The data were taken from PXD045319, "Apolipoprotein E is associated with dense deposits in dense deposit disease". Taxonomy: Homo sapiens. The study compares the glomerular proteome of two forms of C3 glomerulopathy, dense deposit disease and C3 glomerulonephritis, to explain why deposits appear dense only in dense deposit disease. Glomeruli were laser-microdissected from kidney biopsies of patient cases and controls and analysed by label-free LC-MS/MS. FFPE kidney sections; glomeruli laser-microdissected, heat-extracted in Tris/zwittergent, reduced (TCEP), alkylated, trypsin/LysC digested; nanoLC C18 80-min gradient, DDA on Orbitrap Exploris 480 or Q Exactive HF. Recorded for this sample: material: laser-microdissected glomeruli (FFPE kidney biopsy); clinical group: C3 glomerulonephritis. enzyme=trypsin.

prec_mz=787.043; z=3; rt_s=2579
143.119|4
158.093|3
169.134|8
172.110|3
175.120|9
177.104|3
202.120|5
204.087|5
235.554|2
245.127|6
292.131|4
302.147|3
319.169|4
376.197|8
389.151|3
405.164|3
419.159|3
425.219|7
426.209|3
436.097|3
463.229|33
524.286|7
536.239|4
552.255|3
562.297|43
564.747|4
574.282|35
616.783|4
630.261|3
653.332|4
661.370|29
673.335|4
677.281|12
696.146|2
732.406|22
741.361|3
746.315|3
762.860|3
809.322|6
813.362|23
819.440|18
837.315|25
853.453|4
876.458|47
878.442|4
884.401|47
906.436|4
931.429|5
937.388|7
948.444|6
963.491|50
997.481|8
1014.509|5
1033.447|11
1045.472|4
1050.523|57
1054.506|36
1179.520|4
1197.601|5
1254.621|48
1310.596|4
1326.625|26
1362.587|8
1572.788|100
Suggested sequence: unidentified